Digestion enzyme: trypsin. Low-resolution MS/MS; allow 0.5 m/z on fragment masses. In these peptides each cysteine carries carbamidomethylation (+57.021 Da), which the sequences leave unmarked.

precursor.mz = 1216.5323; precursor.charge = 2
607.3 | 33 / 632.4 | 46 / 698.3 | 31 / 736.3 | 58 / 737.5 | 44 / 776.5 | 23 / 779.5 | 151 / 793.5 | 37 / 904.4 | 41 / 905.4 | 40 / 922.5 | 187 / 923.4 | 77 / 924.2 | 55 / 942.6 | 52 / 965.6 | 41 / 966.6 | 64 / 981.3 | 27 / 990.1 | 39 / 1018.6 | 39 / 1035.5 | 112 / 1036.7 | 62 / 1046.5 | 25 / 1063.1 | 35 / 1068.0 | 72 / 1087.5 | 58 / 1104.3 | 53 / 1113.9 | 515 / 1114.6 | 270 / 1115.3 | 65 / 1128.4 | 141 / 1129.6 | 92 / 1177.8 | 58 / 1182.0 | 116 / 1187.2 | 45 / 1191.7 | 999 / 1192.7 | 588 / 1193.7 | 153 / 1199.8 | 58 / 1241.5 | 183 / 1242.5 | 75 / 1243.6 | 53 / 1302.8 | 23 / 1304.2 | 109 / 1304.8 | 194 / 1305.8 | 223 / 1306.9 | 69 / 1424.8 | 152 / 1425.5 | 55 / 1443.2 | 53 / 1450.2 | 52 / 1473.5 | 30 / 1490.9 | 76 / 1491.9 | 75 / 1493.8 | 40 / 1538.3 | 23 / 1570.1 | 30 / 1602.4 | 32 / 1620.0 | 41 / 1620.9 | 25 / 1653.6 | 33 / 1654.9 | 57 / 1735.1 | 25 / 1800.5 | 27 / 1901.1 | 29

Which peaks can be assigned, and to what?
y5 (632.4), y6 (779.5), y7 (965.6), y9 (1191.7), y10 (1304.8), y12 (1490.9), y13 (1620.0), y17++ (1063.1), y18++ (1113.9), b5 (698.3), b7 (942.6), b9 (1128.4), b10 (1241.5), b13 (1653.6), b8-H2O (981.3), b9 13C (1129.6), y9 13C (1192.7), b10 13C (1242.5), y12 13C (1491.9), y13 13C (1620.9)

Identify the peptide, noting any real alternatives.
[+43.0058]-YTFNEDEGELPEWFVQEEK - 0.85